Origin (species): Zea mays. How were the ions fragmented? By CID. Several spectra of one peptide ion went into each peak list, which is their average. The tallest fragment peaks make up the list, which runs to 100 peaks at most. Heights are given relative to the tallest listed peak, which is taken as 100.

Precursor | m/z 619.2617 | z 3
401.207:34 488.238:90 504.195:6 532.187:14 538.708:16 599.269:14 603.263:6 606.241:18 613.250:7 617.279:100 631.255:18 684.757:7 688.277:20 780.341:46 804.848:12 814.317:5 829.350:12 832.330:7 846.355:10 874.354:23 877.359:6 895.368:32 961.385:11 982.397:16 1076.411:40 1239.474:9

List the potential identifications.
- SC(+57.02)FHVGWSDYESPER, probability 99%

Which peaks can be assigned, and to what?
y3 = 401.207, y4 = 488.238, y5 = 617.279, y6 = 780.341, y7 = 895.368, y8 = 982.397, y10++ = 613.250, y13++ = 804.848, b4 = 532.187, b5 = 631.255, b6 = 688.277, b7 = 874.354, b8 = 961.385, b9 = 1076.411, b9++ = 538.708, b10 = 1239.474, b11++ = 684.757, y5-H2O = 599.269, y7-H2O = 877.359, a4 = 504.195, a5 = 603.263, a7 = 846.355

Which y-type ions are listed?
y3, y4, y5, y6, y7, y8, y10 and y13.

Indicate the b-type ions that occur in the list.
b4, b5, b6, b7, b8, b9, b10 and b11.

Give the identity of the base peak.
The ion observed at m/z 617.279 is y5. It represents the last 5 residues (ESPER), charge 1+.

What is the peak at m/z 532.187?
m/z 532.187: b4, the first 4 residues (SCFH), charge 1+.